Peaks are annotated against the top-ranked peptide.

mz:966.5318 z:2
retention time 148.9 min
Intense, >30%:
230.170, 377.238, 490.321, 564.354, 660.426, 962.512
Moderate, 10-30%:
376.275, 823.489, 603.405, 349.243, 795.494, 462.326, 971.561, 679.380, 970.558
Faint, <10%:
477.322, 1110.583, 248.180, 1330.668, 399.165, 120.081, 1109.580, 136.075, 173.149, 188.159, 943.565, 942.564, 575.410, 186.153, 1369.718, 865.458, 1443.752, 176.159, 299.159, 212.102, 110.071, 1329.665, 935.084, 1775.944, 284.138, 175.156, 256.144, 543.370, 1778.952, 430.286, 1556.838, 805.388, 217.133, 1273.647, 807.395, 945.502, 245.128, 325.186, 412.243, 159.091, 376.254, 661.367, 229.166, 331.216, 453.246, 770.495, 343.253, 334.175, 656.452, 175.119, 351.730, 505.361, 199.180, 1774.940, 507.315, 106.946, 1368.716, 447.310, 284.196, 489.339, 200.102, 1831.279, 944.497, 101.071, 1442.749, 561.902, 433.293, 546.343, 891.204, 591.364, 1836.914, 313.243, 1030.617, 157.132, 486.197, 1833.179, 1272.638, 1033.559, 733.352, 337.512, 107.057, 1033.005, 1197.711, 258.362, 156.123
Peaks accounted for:
376.275,y1
477.322,y2
564.354,y3
679.380,y4
865.458,y5
962.512,y6
1109.580,y7
1272.638,y8
1329.665,y9
1442.749,y10
377.238,b1
490.321,b2
603.405,b3
660.426,b4
823.489,b5
970.558,b6
1368.716,b9
546.343,y3-H2O
661.367,y4-H2O
944.497,y6-H2O
349.243,a1
462.326,a2
575.410,a3
795.494,a5
942.564,a6
217.133,int(FP-CO)
245.128,int(FP)
256.144,int(PW-CO)
284.138,int(PW)
284.196,int(LLG)
334.175,int(LGY)
399.165,int(PWD)
486.197,int(PWDS)
120.081,Imm-F
136.075,Imm-Y
159.091,Imm-W
230.170,cleaved tag
943.565,a6 isotope
971.561,b6 isotope
1110.583,y7 isotope
Assignment: [TMT6plex]-FLLGYFPWDSTK[TMT6plex] [0.99]
Mods: a TMT 6/10/11-plex tag on the N-terminus and a TMT 6/10/11-plex tag on K12 | Monoisotopic mass: 1931.0599 Da | Precursor error: -5.6 ppm | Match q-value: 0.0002

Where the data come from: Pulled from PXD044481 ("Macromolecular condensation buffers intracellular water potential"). The sample was taken from Mus musculus. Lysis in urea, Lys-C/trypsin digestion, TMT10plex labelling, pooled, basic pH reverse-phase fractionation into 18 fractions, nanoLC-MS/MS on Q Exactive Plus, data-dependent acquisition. Sample conditions: material: primary lung fibroblasts; tmt channels: control, hypoosmotic, hyperosmotic, low temperature, high temperature (duplicates) mixed in one run. Protease used: trypsin. Acquired with HCD fragmentation.